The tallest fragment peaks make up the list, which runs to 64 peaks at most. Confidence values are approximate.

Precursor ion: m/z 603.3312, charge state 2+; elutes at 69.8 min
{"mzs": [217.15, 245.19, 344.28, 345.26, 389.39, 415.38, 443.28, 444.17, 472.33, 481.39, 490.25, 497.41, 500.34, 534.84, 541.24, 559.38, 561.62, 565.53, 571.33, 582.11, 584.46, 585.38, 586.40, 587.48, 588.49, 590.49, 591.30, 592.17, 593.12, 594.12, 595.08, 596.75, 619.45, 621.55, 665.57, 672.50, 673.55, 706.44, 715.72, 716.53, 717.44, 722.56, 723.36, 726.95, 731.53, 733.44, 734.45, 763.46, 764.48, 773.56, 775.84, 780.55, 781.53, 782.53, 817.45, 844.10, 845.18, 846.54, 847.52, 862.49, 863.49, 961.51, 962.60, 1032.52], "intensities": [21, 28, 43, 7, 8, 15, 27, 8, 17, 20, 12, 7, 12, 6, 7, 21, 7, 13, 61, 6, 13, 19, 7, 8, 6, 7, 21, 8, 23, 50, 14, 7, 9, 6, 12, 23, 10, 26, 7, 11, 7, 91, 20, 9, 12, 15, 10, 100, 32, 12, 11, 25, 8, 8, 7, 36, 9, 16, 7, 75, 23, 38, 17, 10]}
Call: MLVVGSETTLR (very high)
Error: -0.6 ppm; Intensity explained: 50%; Bond coverage: 7 of 10; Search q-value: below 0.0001; Stretches of unproven order: M1-L2, T9-R11
Assignments: 217.15 [a2]; 245.19 [b2]; 344.28 [b3]; 389.39 [y3]; 415.38 [a4]; 443.28 [b4]; 444.17 [b4 isotope]; 481.39 [y9++]; 490.25 [y4]; 500.34 [b5]; 559.38 [a6]; 587.48 [b6]; 594.12 [parent-H2O++]; 619.45 [y5]; 706.44 [y6]; 716.53 [b7]; 763.46 [y7]; 764.48 [y7 isotope]; 817.45 [b8]; 862.49 [y8]; 863.49 [y8 isotope]; 961.51 [y9]; 962.60 [y9 isotope]

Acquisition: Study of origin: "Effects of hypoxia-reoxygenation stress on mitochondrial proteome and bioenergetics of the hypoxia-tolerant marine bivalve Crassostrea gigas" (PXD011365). The sample analysed here came from Magallana gigas. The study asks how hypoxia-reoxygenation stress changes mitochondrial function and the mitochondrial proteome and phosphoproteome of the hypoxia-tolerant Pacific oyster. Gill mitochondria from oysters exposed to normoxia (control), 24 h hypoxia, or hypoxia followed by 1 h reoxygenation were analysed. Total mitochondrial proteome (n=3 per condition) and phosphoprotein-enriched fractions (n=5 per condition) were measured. Sample details: material: gill mitochondria; extract: phosphoprotein-enriched mitochondrial proteins. The digest was prepared with trypsin. The spectra were recorded with CID fragmentation. Fragments were measured at unit resolution, so match them within 0.5 m/z.